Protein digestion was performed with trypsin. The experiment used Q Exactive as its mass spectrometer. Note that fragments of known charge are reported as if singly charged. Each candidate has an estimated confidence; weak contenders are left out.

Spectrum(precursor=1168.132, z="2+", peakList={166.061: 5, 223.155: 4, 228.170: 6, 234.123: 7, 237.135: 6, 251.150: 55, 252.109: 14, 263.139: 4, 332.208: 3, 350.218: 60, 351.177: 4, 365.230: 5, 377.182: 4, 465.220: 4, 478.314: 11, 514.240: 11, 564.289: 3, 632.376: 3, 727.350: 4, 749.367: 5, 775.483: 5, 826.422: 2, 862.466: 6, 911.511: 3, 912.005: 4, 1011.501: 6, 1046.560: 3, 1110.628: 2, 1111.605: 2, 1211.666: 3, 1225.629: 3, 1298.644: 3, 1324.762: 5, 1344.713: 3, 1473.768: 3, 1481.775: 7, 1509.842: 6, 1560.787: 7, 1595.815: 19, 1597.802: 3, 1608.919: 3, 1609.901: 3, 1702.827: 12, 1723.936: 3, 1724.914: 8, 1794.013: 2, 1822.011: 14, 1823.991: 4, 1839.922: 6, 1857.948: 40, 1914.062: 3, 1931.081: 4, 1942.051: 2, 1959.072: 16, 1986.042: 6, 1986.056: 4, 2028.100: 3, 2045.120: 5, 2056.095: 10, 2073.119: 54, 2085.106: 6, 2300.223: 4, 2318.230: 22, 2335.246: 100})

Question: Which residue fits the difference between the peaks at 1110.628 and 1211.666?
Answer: Peak-to-peak difference 101.038; matches threonine (T), residue mass 101.048.

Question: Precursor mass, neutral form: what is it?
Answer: Mass (neutral) 2334.249 Da, computed as (m/z − 1.00728) × 2.

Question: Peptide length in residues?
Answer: Residue count: 21.

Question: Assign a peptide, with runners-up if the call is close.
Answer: LHVKPSISTFTLGQVNVHNPF, firm

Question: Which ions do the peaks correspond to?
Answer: a(2)+ (223.155) | int VK (228.170) | int HV (237.135) | b(2)+ (251.150) | int HN (252.109) | y(2)+ (263.139) | b(3)-H2O+ (332.208) | b(3)+ (350.218) | int NVH (351.177) | int HVK (365.230) | y(3)+ (377.182) | int NVHN (465.220) | b(4)+ (478.314) | y(4)+ (514.240) | y(6)+ (727.350) | b(7)+ (775.483) | y(7)+ (826.422) | b(17)++ (911.511) | b(17)++ M+1 (912.005) | y(9)+ (1011.501) | b(10)+ (1110.628) | b(11)+ (1211.666) | y(11)+ (1225.629) | b(12)+ (1324.762) | b(14)+ (1509.842) | y(14)+ (1560.787) | b(15)+ (1608.919) | b(17)+ (1822.011) | y(17)-H2O+ (1839.922) | y(17)+ (1857.948) | a(18)+ (1931.081) | b(18)-NH3+ (1942.051) | b(18)+ (1959.072) | y(18)+ (1986.042) | a(19)+ (2045.120) | b(19)-NH3+ (2056.095) | b(19)+ (2073.119) | y(19)+ (2085.106) | parent+ (2335.246)

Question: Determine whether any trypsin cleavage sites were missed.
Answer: No site was missed.

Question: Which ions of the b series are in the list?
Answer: b2, b3, b4, b7, b10, b11, b12, b14, b15, b17, b18 and b19.

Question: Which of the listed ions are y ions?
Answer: y2, y3, y4, y6, y7, y9, y11, y14, y17, y18 and y19.